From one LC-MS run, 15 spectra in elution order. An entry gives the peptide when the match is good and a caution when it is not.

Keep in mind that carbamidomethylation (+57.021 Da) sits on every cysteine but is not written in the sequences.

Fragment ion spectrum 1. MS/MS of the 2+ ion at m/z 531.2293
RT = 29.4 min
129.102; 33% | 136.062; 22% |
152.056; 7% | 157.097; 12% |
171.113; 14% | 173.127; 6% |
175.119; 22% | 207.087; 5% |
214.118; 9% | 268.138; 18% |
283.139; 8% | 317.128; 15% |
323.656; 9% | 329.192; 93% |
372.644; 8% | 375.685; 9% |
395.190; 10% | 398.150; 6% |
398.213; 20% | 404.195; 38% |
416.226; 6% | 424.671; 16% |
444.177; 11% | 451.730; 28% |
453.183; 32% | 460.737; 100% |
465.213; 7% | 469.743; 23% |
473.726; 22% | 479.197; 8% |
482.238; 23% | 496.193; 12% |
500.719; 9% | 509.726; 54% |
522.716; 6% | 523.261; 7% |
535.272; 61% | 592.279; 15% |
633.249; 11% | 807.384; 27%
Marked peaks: 175.119: y1; 329.192: y3; 424.671: y8^2; 214.118: b2; 444.177: b9^2; 375.685: y8-H3PO4^2; 283.139: b3-H3PO4; 395.190: b9-H3PO4^2; 482.238: precursor-H3PO4^2; 522.716: precursor-NH3^2
ID: NVS(+79.97)SAGHGPR
Confidence in the match: 0.55
Also possible: NVSS(+79.97)AGHGPR (0.30)
Source protein: GRB2-associated-binding protein 2 (GAB2, Q9UQC2) | Measured neutral mass: 1060.444 Da

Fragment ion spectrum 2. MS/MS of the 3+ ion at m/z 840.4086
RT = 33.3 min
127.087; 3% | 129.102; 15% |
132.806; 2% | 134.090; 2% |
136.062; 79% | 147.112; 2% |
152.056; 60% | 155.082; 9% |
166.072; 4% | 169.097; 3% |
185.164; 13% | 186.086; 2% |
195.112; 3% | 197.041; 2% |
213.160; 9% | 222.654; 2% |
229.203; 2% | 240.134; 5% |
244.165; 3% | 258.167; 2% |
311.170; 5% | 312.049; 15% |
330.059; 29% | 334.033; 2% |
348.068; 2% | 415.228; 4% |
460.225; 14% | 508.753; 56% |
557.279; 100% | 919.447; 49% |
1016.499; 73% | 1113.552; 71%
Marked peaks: 147.112: y1; 919.447: y9; 460.225: y9^2; 1016.499: y10; 508.753: y10^2; 1113.552: y11; 557.279: y11^2; 213.160: b2; 129.102: y1-H2O; 185.164: a2; 127.087: int GP-CO; 155.082: int GP; 169.097: int PA; 186.086: int GQ; 195.112: int PP; 240.134: int PAA; 311.170: int PAAA
ID: VLGQS(+79.97)SSKPAAAATGPPPGNTSSTQK
Confidence in the match: 0.20
Also possible: VLGQSSS(+79.97)KPAAAATGPPPGNTSSTQK (0.15); VLGQSS(+79.97)SKPAAAATGPPPGNTSSTQK (0.15); VLGQSSSKPAAAAT(+79.97)GPPPGNTSSTQK (0.10); another sequence or form (0.40)
Measured neutral mass: 2518.204 Da

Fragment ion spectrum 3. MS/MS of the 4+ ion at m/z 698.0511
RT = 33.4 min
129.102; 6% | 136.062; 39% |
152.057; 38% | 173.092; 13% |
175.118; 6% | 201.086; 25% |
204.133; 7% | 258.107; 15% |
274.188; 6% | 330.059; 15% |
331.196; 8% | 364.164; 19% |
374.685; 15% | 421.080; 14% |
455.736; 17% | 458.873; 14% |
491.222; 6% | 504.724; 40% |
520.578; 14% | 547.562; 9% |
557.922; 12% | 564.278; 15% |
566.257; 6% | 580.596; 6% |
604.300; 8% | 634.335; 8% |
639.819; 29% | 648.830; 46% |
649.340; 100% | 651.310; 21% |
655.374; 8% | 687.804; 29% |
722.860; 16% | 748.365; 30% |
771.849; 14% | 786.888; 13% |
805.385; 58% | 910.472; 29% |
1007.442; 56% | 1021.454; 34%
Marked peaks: 204.133: y2; 364.164: y3; 564.278: y5; 651.310: y6; 748.365: y7; 374.685: y7^2; 805.385: y8; 1021.454: y10; 547.562: b14^3; 129.102: y1-H2O; 566.257: y11-H2O^2; 604.300: b11-H3PO4^2; 687.804: b12-H3PO4^2; 771.849: b14-H3PO4^2
ID: GSHS(+79.97)PQRPQLHS(+79.97)PAQSEGPSSLCGK
Confidence in the match: 0.70
Also possible: GS(+79.97)HSPQRPQLHS(+79.97)PAQSEGPSSLCGK (0.15); GS(+79.97)HS(+79.97)PQRPQLHSPAQSEGPSSLCGK (0.05)
Source protein: Zinc finger and BTB domain-containing protein 48 (ZBTB48, P10074) | Measured neutral mass: 2788.175 Da

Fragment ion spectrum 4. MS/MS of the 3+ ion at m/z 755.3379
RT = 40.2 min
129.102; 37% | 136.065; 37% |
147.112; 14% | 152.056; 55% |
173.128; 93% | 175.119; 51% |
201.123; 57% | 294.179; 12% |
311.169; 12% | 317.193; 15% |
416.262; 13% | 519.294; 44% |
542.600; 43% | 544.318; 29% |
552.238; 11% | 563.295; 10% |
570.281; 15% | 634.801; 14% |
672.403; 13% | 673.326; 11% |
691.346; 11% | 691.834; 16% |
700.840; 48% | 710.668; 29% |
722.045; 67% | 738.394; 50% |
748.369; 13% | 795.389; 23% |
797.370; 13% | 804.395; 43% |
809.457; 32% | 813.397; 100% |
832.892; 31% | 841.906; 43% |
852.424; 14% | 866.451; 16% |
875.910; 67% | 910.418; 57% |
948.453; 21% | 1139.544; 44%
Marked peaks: 175.119: y1; 317.193: y3; 416.262: y4; 544.318: y5; 738.394: y7; 866.451: y8; 1139.544: y11; 570.281: y11^2; 634.801: y12^2; 691.346: y13^2; 748.369: y14^2; 797.370: y15-NH3^2; 832.892: y16-NH3^2; 875.910: y17-H3PO4^2; 311.169: b3-H2O
ID: QSLSS(+79.97)ADNLESDAQGHQVAAR
Confidence in the match: 0.80
Also possible: QSLS(+79.97)SADNLESDAQGHQVAAR (0.10); QS(+79.97)LSSADNLESDAQGHQVAAR (0.05)
Source protein: Brefeldin A-inhibited guanine nucleotide-exchange protein 2 (ARFGEF2, Q9Y6D5) | Measured neutral mass: 2262.992 Da

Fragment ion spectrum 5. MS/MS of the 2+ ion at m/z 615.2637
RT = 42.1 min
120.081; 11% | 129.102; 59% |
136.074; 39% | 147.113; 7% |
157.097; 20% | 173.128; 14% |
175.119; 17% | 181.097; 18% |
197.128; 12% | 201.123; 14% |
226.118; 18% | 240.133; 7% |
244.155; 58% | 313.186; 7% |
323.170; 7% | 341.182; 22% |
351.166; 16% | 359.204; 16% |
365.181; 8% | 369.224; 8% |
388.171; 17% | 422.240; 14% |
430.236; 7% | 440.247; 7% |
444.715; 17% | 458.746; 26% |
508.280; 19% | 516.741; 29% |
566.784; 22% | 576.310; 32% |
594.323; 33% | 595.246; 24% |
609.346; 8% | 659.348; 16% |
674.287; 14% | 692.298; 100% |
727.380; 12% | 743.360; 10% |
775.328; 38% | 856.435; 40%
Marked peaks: 147.113: y1; 595.246: y5; 692.298: y6; 157.097: b2; 313.186: y3-H3PO4; 594.323: y6-H3PO4; 674.287: y6-H2O; 775.328: y7-H3PO4; 388.171: y7-H3PO4^2; 444.715: y8-H3PO4^2; 516.741: y10-H3PO4^2; 226.118: b3-H2O; 440.247: b5-H3PO4; 129.102: a2; 173.128: int SL-CO; 201.123: int SL
ID: VGSLT(+79.97)PPSS(+79.97)PK
Confidence in the match: 0.95
Also possible: VGSLT(+79.97)PPS(+79.97)SPK (0.05)
PTMs: phosphorylation on T5 and phosphorylation on S9 | Mass error: -1.1 ppm | Share of listed intensity explained: 48% | Source protein: AP2-associated protein kinase 1 (AAK1, Q2M2I8) | Measured neutral mass: 1228.513 Da | Order not shown by the fragments: V1-G2, S3-T5, P7-P10

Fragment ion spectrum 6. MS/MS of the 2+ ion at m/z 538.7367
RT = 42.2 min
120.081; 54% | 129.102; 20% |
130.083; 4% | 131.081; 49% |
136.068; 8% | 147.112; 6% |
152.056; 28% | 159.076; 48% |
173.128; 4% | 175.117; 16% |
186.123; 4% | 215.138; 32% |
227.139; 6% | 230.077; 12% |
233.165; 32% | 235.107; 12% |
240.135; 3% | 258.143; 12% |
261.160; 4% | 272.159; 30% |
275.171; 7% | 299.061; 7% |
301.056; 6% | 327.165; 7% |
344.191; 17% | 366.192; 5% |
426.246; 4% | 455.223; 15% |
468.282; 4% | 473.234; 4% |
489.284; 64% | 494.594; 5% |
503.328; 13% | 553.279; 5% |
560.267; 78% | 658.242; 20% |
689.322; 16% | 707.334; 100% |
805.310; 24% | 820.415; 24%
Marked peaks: 147.112: y1; 275.171: y2; 658.242: y5; 805.310: y6; 159.076: b2; 272.159: b3; 129.102: y1-H2O; 258.143: y2-NH3; 344.191: y3-H3PO4; 473.234: y4-H3PO4; 560.267: y5-H3PO4; 707.334: y6-H3PO4; 820.415: y7-H3PO4; 131.081: a2; 233.165: int LF-CO; 235.107: int FS; 261.160: int LF; 120.081: imm(F)
ID: SALFSES(+79.97)QK
Confidence in the match: 0.90
Also possible: SALFS(+79.97)ESQK (0.05)
PTMs: phosphorylation on S7 | Mass error: +0.1 ppm | Share of listed intensity explained: 67% | Source protein: Chromosome alignment-maintaining phosphoprotein 1 (CHAMP1, Q96JM3) | Measured neutral mass: 1075.459 Da | Order not shown by the fragments: S1-A2, S5-S7

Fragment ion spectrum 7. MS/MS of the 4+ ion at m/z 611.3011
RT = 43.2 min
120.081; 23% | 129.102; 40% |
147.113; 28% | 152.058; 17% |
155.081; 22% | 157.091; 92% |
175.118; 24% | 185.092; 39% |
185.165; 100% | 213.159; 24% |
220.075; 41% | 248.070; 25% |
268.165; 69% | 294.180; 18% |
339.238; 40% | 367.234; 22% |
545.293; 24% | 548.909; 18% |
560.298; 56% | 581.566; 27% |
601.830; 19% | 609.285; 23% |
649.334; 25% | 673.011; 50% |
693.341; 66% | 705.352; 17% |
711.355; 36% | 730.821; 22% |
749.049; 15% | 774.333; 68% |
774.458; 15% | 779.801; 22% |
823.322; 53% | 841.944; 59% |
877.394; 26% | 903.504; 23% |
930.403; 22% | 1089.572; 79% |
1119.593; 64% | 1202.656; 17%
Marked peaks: 147.113: y1; 294.180: y2; 774.458: y6; 903.504: y7; 1089.572: y9; 545.293: y9^2; 1202.656: y10; 601.830: y10^2; 841.944: y14^2; 213.159: b2; 129.102: y1-H2O; 185.165: a2; 120.081: imm(F)
ID: VLDAS(+79.97)GHHETLIGEEQRPVFK
Confidence in the match: 0.85
Also possible: VLDASGHHET(+79.97)LIGEEQRPVFK (0.05)
PTMs: phosphorylation on S5 | Mass error: +0.5 ppm | Share of listed intensity explained: 32% | Source protein: KICSTOR complex protein ITFG2 (ITFG2, Q969R8) | Measured neutral mass: 2441.175 Da | Order not shown by the fragments: V1-L2, D3-H7, H8-L11, G13-E14, Q16-V19

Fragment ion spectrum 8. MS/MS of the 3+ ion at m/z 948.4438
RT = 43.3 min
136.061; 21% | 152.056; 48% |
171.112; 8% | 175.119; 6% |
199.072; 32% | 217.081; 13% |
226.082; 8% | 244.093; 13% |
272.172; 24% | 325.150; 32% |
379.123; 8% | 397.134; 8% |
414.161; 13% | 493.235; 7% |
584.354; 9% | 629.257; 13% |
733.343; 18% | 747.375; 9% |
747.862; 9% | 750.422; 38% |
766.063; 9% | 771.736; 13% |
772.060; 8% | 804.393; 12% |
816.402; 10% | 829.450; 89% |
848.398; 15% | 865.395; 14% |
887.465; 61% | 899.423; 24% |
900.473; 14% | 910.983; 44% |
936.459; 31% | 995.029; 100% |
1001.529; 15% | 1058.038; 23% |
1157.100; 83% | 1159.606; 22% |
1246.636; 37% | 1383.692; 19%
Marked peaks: 175.119: y1; 829.450: y8; 1001.529: y10; 1159.606: y12; 1246.636: y13; 1383.692: y14; 910.983: y18^2; 995.029: y20^2; 217.081: b2; 747.375: y15-H2O^2; 747.862: y15-NH3^2; 1157.100: y24-H3PO4^2; 199.072: b2-H2O; 171.112: int GL
ID: ESSEPTGS(+79.97)PAPVIQHSSATAPSNGLSVR
Confidence in the match: 0.85
Also possible: another sequence or form (0.15)
PTMs: phosphorylation on S8 | Mass error: -1.4 ppm | Share of listed intensity explained: 50% | Source protein: Cyclic AMP-dependent transcription factor ATF-7 (ATF7, P17544) | Measured neutral mass: 2842.310 Da | Order not shown by the fragments: E1-S2, S3-S8, P9-A10, P11-Q14, S17-A18, T19-A20, P21-V27

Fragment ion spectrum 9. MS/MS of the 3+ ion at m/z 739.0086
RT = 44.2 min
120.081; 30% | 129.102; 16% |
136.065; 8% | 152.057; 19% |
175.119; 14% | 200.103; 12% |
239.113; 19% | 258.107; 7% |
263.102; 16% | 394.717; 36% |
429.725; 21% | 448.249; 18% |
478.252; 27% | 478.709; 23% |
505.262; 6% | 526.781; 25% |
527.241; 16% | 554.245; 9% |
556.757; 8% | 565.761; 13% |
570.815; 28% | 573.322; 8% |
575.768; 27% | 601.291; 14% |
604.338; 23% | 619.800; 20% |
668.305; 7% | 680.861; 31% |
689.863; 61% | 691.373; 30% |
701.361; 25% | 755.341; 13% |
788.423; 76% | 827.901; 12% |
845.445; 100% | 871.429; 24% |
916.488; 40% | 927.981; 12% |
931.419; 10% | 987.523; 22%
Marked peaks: 175.119: y1; 448.249: y4; 604.338: y6; 691.373: y7; 788.423: y8; 394.717: y8^2; 845.445: y9; 916.488: y10; 987.523: y11; 263.102: b2; 871.429: y19-H3PO4^2; 927.981: y20-H3PO4^2; 931.419: b9-H3PO4; 565.761: b11-H3PO4^2; 601.291: b12-H3PO4^2; 200.103: int AQ; 258.107: int GEA; 120.081: imm(F)
ID: FDLSGS(+79.97)RGEAQAAGPSGVSVSR
Confidence in the match: 0.70
Also possible: FDLS(+79.97)GSRGEAQAAGPSGVSVSR (0.25)
Source protein: Kelch repeat and BTB domain-containing protein 11 (KBTBD11, O94819) | Measured neutral mass: 2214.004 Da

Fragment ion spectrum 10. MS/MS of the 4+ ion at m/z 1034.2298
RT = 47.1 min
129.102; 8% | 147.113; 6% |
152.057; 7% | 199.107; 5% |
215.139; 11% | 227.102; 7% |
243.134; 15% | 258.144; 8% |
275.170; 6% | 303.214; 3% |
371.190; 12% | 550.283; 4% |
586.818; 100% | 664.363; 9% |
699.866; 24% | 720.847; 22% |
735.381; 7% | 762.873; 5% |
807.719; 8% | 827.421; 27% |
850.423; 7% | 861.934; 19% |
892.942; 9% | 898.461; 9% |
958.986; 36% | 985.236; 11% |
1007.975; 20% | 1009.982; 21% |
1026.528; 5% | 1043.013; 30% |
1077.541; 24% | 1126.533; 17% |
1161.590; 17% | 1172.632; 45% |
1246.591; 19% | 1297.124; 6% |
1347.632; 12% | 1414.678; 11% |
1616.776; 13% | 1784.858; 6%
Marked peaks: 147.113: y1; 275.170: y2; 664.363: y5; 850.423: y7; 1172.632: y10; 586.818: y10^2; 699.866: y12^2; 735.381: y13^2; 827.421: y15^2; 1007.975: y18^2; 243.134: b2; 371.190: b3; 1347.632: b11; 1616.776: b14; 1784.858: b16; 892.942: b16^2; 129.102: y1-H2O; 258.144: y2-NH3; 861.934: y16-H3PO4^2; 958.986: y18-H3PO4^2; 1126.533: y21-H3PO4^2; 215.139: a2; 199.107: int PT; 227.102: int PE
ID: LEQPEEDKYSKPTAPAPS(+79.97)APPS(+79.97)PSAPEPPKADLFEQK
Confidence in the match: 0.90
PTMs: phosphorylation on S18 and phosphorylation on S22 | Mass error: -1.4 ppm | Share of listed intensity explained: 68% | Source protein: Protein AF-17 (MLLT6, P55198) | Measured neutral mass: 4132.890 Da | Order not shown by the fragments: L1-E2, P4-K11, P12-A14, P15-A16, P17-A19, P20-S22, P23-S24, P26-E27, P28-K30, A31-D32, L33-E35

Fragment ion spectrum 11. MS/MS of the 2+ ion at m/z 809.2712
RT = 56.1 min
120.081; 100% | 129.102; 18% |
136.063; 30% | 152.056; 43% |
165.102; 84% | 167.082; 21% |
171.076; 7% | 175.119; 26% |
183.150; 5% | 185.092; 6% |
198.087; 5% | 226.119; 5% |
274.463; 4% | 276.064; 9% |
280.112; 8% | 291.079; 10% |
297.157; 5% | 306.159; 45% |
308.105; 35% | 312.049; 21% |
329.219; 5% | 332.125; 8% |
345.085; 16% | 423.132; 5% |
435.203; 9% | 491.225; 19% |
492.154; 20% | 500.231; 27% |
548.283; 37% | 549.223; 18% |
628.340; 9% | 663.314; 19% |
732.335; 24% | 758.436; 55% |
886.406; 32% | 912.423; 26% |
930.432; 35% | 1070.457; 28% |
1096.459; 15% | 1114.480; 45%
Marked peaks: 175.119: y1; 306.159: y2; 435.203: y3; 548.283: y4; 663.314: y5; 308.105: b2; 423.132: b3; 732.335: y6-H3PO4; 930.432: y8-H3PO4; 549.223: y9-H3PO4^2; 492.154: b4-H3PO4; 280.112: a2; 276.064: int CD; 120.081: imm(F)
ID: FCDS(+79.97)PTS(+79.97)DLEMR
Confidence in the match: 0.90
Also possible: FCDS(+79.97)PT(+79.97)SDLEMR (0.05)
PTMs: phosphorylation on S4 and phosphorylation on S7 | Mass error: -0.7 ppm | Share of listed intensity explained: 42% | Source protein: Zinc finger protein 609 (ZNF609, O15014) | Measured neutral mass: 1616.528 Da | Order not shown by the fragments: F1-C2, S4-S7

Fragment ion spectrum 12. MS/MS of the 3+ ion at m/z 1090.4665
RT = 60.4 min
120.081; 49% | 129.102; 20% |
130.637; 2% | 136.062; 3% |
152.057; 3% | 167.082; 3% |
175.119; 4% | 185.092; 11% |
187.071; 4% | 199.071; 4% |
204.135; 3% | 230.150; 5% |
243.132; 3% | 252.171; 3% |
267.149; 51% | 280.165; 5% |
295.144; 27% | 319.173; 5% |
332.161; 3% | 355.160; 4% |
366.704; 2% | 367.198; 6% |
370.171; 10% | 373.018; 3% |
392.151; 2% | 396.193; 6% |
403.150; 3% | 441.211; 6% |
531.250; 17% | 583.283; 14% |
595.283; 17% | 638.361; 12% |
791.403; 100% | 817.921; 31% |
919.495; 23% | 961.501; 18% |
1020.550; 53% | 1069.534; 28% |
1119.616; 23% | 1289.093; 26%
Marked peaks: 204.135: y2; 367.198: y3; 595.283: y6; 791.403: y8; 919.495: y9; 1020.550: y10; 1119.616: y11; 817.921: y16^2; 961.501: y19^2; 1069.534: y21^2; 295.144: b2; 396.193: b3; 129.102: y1-H2O; 267.149: a2; 187.071: int GE; 230.150: int TK; 243.132: int EL; 120.081: imm(F)
ID: FFTTGS(+79.97)DS(+79.97)ESESSLSGEELVTKPVGGNYGK
Confidence in the match: 0.30
Also possible: FFTT(+79.97)GS(+79.97)DSESESSLSGEELVTKPVGGNYGK (0.25); FFTT(+79.97)GSDS(+79.97)ESESSLSGEELVTKPVGGNYGK (0.15); another sequence or form (0.30)
Measured neutral mass: 3268.378 Da

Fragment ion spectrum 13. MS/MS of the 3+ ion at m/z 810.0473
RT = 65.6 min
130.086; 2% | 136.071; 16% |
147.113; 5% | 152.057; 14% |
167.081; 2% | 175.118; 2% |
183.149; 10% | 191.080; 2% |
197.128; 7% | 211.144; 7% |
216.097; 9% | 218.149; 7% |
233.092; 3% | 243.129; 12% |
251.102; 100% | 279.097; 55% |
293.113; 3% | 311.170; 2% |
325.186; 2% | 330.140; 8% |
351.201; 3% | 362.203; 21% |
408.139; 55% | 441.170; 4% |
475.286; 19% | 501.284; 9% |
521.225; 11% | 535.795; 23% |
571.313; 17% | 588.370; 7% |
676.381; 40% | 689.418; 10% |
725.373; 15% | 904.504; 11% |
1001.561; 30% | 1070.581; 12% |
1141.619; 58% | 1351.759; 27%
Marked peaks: 147.113: y1; 218.149: y2; 362.203: y4; 475.286: y5; 588.370: y6; 689.418: y7; 904.504: y9; 1001.561: y10; 501.284: y10^2; 725.373: y14^2; 279.097: b2; 408.139: b3; 521.225: b4; 130.086: y1-NH3; 1070.581: y11-H3PO4; 535.795: y11-H3PO4^2; 1141.619: y12-H3PO4; 571.313: y12-H3PO4^2; 1351.759: y14-H3PO4; 676.381: y14-H3PO4^2; 251.102: a2; 183.149: int PL-CO; 211.144: int PL; 216.097: int SQ; 293.113: int YE; 325.186: int NPL; 330.140: int SQN
ID: DYEIESQNPLAS(+79.97)PTNTLLGSAK
Confidence in the match: 0.99
PTMs: phosphorylation on S12 | Mass error: -0.2 ppm | Share of listed intensity explained: 89% | Source protein: FMR1-interacting protein NUFIP2 (NUFIP2, Q7Z417) | Measured neutral mass: 2427.120 Da | Order not shown by the fragments: D1-Y2, E5-N8, P9-S12, T14-N15, G19-S20

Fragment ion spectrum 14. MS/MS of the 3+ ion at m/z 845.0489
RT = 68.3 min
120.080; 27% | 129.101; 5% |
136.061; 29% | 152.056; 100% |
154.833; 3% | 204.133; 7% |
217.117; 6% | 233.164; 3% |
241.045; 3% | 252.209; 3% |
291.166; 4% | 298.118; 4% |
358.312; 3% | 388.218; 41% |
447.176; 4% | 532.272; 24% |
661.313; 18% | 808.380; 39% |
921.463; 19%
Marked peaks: 204.133: y2; 291.166: y3; 388.218: y4; 532.272: y6; 661.313: y7; 808.380: y8; 921.463: y9; 129.101: y1-H2O; 120.080: imm(F)
ID: SGS(+79.97)PRPTEPTDFLM(+15.99)LFEGSPSGK
Confidence in the match: 0.55
Also possible: SGSPRPT(+79.97)EPTDFLM(+15.99)LFEGSPSGK (0.15); S(+79.97)GSPRPTEPTDFLM(+15.99)LFEGSPSGK (0.10); SGSPRPTEPT(+79.97)DFLM(+15.99)LFEGSPSGK (0.10)
Source protein: Centrosomal protein of 131 kDa (CEP131, Q9UPN4) | Measured neutral mass: 2532.125 Da

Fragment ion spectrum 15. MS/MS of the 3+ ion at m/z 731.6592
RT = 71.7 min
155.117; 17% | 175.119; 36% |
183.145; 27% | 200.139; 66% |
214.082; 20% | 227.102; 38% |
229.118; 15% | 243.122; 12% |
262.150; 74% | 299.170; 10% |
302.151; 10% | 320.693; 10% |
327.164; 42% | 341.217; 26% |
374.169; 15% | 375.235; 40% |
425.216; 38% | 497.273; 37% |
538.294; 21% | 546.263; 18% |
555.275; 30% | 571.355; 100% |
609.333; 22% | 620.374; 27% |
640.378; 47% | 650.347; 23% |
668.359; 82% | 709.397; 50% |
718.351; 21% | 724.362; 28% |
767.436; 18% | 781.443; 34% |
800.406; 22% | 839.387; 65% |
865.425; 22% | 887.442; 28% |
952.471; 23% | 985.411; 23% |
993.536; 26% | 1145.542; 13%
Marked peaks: 175.119: y1; 262.150: y2; 375.235: y3; 571.355: y5; 985.411: y8; 640.378: y6-H3PO4; 320.693: y6-H3PO4^2; 800.406: y7-H3PO4; 887.442: y8-H3PO4; 1145.542: y12-H3PO4; 214.082: b3-H3PO4; 327.164: b4-H3PO4; 555.275: b6-H3PO4; 668.359: b7-H3PO4; 781.443: b8-H3PO4; 229.118: int VE; 299.170: int IAGG
ID: SGS(+79.97)IVELIAGGGSSCS(+79.97)PVLSR
Confidence in the match: 0.60
Also possible: S(+79.97)GSIVELIAGGGSSCS(+79.97)PVLSR (0.35)
Source protein: Huntingtin (HTT, P42858) | Measured neutral mass: 2191.956 Da

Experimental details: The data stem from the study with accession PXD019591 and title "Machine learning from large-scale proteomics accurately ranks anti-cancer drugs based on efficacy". The origin of the sample is Homo sapiens. Proteomic and phosphoproteomic profiling of a panel of AML, esophageal and hepatocellular carcinoma cell lines, each grown in three independent cultures, to train a machine learning model that ranks anti-cancer drugs by efficacy. Runs are basal profiles without drug treatment. Urea lysis, trypsin digestion, Oasis HLB desalting, TiO2 phosphopeptide enrichment; LC-MS/MS on Dionex UltiMate 3000 with Q Exactive Plus, 60 min gradient, data-dependent HCD acquisition. Conditions of this sample: material: cancer cell line. Digestion was done with trypsin. Instrument | Q Exactive Plus.